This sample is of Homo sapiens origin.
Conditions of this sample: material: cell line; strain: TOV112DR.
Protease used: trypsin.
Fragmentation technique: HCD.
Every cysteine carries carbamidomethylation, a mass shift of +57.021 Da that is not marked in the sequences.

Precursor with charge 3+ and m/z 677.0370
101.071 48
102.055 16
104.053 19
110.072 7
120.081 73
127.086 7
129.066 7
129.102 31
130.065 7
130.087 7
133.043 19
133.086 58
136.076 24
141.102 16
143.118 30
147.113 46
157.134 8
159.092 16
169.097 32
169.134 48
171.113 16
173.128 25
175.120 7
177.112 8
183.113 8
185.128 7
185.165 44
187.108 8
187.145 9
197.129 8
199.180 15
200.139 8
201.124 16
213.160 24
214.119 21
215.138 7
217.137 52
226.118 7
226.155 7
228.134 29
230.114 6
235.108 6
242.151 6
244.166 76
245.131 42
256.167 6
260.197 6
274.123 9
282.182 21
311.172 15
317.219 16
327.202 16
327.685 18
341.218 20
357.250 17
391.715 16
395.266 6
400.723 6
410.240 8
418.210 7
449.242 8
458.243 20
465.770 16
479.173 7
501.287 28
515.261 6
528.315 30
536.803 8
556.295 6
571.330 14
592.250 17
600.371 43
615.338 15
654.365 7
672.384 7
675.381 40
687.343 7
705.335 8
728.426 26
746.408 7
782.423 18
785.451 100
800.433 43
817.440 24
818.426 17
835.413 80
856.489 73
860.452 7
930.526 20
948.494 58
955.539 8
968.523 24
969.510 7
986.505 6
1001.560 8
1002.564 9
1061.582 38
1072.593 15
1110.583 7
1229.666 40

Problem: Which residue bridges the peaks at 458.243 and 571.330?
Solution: A difference of 113.087 is observed; it matches leucine or isoleucine (L/I), residue mass 113.084.

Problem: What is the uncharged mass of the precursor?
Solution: That works out to 2028.089 Da: (m/z − 1.00728) × 3.

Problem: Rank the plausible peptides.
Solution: LMVNLTQPALLCFGNLPK
Chance of being right: 0.99

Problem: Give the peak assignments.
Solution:
- 101.071: immonium Q
- 104.053: immonium M
- 120.081: immonium F
- 129.102: y1-H2O
- 130.087: y1-NH3
- 133.043: immonium C(cam)
- 147.113: y1
- 217.137: a2
- 226.155: y2-H2O
- 244.166: y2
- 245.131: b2
- 282.182: int(PAL)
- 327.202: int(VNL)
- 357.250: y3
- 395.266: int(PALL)
- 410.240: int(QPAL)
- 418.210: y7++
- 458.243: b4
- 479.173: int(CFGN)
- 528.315: y5
- 571.330: b5
- 615.338: y11++
- 654.365: b6-H2O
- 675.381: y6
- 782.423: b7-H2O
- 800.433: b7
- 835.413: y7
- 948.494: y8
- 968.523: b9
- 1061.582: y9
- 1229.666: y11

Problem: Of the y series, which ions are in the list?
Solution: y1, y2, y3, y5, y6, y7, y8, y9 and y11.

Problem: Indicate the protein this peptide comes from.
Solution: Protein timeless homolog (TIMELESS, Q9UNS1), residues 85 to 102.

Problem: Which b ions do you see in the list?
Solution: b2, b4, b5, b7 and b9.

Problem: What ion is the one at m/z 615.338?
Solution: m/z 615.338 represents y11++, namely the last 11 residues (PALLCFGNLPK), charge 2+.